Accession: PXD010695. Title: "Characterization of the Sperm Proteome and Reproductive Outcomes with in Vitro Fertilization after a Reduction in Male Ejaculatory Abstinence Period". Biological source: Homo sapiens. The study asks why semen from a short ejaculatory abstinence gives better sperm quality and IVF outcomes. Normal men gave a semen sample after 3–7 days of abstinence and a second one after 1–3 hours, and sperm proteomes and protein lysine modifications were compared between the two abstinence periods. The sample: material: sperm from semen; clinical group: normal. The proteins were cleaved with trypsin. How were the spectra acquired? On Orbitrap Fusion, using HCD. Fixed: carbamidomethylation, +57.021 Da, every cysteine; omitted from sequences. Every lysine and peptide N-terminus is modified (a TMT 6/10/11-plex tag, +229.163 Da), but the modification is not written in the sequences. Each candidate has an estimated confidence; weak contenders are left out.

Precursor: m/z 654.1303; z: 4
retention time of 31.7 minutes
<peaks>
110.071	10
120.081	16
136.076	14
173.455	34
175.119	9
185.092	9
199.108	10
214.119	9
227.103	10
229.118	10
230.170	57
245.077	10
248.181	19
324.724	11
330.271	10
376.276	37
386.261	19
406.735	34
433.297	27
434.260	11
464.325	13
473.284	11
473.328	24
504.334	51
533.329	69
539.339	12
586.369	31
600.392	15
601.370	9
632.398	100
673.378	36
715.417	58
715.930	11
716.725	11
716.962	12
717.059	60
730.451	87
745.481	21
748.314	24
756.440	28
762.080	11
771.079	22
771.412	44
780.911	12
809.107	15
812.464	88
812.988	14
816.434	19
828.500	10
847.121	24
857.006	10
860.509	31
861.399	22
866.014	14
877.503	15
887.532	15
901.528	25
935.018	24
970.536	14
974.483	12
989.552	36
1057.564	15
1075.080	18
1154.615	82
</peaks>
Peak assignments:
| m/z | ion |
|---|---|
| 175.119 | y1 |
| 473.284 | y4 |
| 586.369 | y5 |
| 715.417 | y6 |
| 812.464 | y7 |
| 406.735 | y7^2 |
| 970.536 | y9 |
| 1057.564 | y10 |
| 1154.615 | y11 |
| 756.440 | y12^2 |
| 812.988 | y13^2 |
| 877.503 | y14^2 |
| 935.018 | y15^2 |
| 434.260 | b2 |
| 533.329 | b3 |
| 632.398 | b4 |
| 745.481 | b5 |
| 860.509 | b6 |
| 989.552 | b7 |
| 730.451 | b9^2 |
| 866.014 | b12^2 |
| 901.528 | b13^2 |
| 857.006 | b12-H2O^2 |
| 185.092 | internal-PS |
| 199.108 | internal-PE-CO |
| 227.103 | internal-PE |
| 229.118 | internal-LD |
| 245.077 | internal-DE |
| 600.392 | internal-EIK |
| 120.081 | immonium F |
| 230.170 | cleaved tag |
Shortlist: {"FGVVLDEIKPSSAPELQAVR": "near certain, 99%"}
Calculated monoisotopic mass: 2612.4943 Da | Precursor mass error: -0.9 ppm | Share of listed intensity explained: 59% | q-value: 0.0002 | Source protein: Coatomer subunit epsilon (COPE, O14579) | Residues: 66-85 | Protein's organism: Homo sapiens